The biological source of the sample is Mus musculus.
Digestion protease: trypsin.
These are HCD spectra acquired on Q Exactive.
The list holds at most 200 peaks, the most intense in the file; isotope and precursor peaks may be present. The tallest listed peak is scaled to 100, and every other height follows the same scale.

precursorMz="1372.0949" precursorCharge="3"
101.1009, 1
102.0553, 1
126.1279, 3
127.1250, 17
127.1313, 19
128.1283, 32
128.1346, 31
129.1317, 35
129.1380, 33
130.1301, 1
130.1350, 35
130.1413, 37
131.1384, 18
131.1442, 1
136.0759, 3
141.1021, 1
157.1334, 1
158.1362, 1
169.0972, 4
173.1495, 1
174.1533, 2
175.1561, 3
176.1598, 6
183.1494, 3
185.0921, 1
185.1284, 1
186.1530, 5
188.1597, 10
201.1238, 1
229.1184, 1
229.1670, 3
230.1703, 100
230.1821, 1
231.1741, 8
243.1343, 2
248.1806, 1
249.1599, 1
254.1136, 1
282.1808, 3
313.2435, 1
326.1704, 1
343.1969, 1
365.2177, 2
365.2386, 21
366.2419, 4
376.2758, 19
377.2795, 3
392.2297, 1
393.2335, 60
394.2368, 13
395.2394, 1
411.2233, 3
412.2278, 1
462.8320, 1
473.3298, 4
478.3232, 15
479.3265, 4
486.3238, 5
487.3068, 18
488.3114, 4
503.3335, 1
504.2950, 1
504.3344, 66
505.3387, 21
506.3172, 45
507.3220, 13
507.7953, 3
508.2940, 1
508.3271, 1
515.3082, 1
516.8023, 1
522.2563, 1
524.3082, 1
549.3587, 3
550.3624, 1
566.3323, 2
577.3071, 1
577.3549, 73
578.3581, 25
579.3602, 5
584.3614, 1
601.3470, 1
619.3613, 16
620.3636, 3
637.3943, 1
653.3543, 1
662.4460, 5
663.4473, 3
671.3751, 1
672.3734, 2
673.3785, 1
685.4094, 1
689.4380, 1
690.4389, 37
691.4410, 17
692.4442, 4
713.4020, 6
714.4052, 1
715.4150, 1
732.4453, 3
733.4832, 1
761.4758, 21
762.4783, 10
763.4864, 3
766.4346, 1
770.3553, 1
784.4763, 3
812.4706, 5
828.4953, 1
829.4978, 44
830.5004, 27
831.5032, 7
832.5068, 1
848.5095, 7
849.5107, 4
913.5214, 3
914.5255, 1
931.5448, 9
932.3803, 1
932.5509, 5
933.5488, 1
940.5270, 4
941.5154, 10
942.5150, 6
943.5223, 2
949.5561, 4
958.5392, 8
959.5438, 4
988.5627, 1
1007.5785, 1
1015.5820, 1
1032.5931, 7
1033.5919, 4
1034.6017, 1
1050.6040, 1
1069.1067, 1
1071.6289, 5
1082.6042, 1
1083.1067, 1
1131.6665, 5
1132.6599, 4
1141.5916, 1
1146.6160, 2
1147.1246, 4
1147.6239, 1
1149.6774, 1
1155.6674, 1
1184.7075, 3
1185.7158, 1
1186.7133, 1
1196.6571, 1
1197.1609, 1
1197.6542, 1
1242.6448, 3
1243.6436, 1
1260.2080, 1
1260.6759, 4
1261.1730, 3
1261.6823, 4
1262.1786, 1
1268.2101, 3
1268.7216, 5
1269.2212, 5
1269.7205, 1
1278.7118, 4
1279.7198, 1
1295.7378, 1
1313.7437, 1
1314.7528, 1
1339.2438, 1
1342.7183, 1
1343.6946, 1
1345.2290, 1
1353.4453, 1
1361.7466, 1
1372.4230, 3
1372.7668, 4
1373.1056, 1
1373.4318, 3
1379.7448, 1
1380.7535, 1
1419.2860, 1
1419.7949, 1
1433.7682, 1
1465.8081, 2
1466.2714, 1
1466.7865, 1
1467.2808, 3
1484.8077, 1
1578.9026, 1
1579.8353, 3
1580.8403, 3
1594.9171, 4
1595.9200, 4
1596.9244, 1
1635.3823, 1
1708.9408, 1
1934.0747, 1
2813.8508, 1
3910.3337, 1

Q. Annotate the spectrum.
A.
imm. E 102.0553
tag reporter 126.1279
tag reporter 127.1250
tag reporter 127.1313
tag reporter 128.1283
tag reporter 128.1346
tag reporter 129.1317
tag reporter 129.1380
tag reporter 130.1301
tag reporter 130.1350
tag reporter 130.1413
tag reporter 131.1384
tag reporter 131.1442
imm. Y 136.0759
int. PA-CO 141.1021
int. IA-CO 157.1334
int. PA 169.0972
int. IA 185.1284
int. TV 201.1238
int. VE 229.1184
cleaved tag 230.1703
cleaved tag 13C 231.1741
int. LE 243.1343
int. PAL 282.1808
int. VEP 326.1704
int. AIAS 343.1969
a1+ 365.2386
a1+ 13C 366.2419
y1+ 376.2758
y1+ 13C 377.2795
b1+ 393.2335
b1+ 13C 394.2368
b1+ 13C2 395.2394
int. EPAL 411.2233
int. EPAL 13C 412.2278
a2+ 478.3232
a2+ 13C 479.3265
y2-H2O+ 486.3238
y2-NH3+ 487.3068
y2-NH3+ 13C 488.3114
y2+ 504.3344
y2+ 13C 505.3387
b2+ 506.3172
b2+ 13C 507.3220
b2+ 13C2 508.3271
int. PALEL 524.3082
a3+ 549.3587
a3+ 13C 550.3624
b3+ 577.3549
b3+ 13C 578.3581
b3+ 13C2 579.3602
int. PEK[TMT6plex] 584.3614
y3-H2O+ 601.3470
y3+ 619.3613
y3+ 13C 620.3636
int. PALELL 637.3943
a4+ 662.4460
a4+ 13C 663.4473
b4+ 690.4389
b4+ 13C 691.4410
b4+ 13C2 692.4442
int. EPEK[TMT6plex] 713.4020
int. EPEK[TMT6plex] 13C 714.4052
y4-NH3+ 715.4150
y4+ 732.4453
a5+ 733.4832
b5+ 761.4758
b5+ 13C 762.4783
b5+ 13C2 763.4864
y5-NH3+ 812.4706
y5+ 829.4978
y5+ 13C 830.5004
y5+ 13C2 831.5032
y5+ 13C3 832.5068
b6+ 848.5095
b6+ 13C 849.5107
b7-H2O+ 931.5448
b7-H2O+ 13C 932.5509
b7-H2O+ 13C2 933.5488
y6-H2O+ 940.5270
y6-NH3+ 941.5154
y6-NH3+ 13C 942.5150
y6-NH3+ 13C2 943.5223
b7+ 949.5561
y6+ 958.5392
y6+ 13C 959.5438
b8-H2O+ 1032.5931
b8-H2O+ 13C 1033.5919
b8-H2O+ 13C2 1034.6017
b8+ 1050.6040
y7+ 1071.6289
b9-H2O+ 1131.6665
b9-H2O+ 13C 1132.6599
b17++ 1146.6160
b9+ 1149.6774
y8+ 1184.7075
y8+ 13C 1185.7158
y8+ 13C2 1186.7133
b19++ 1260.6759
b19++ 13C 1261.1730
b19++ 13C2 1261.6823
b19++ 13C3 1262.1786
y18++ 1268.2101
y18++ 13C 1268.7216
y18++ 13C2 1269.2212
y18++ 13C3 1269.7205
b10+ 1278.7118
b10+ 13C 1279.7198
y9-H2O+ 1295.7378
y9+ 1313.7437
y9+ 13C 1314.7528
b11-H2O+ 1361.7466
b13+ 1579.8353
b13+ 13C 1580.8403
y12+ 1594.9171
y12+ 13C 1595.9200
y12+ 13C2 1596.9244
y15-H2O+ 1934.0747

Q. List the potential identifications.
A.
  [TMT6plex]-YIAIASTTVETAEPEK[TMT6plex]EVEPALELLEPIDQK[TMT6plex] (almost certain, 99%)

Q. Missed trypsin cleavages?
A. 1 left uncut: after K16.

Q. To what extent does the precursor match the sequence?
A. Error in ppm: +0.9 (calculated m/z 1372.0937).

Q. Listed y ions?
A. y1, y2, y3, y4, y5, y6, y7, y8, y9, y12 and y18.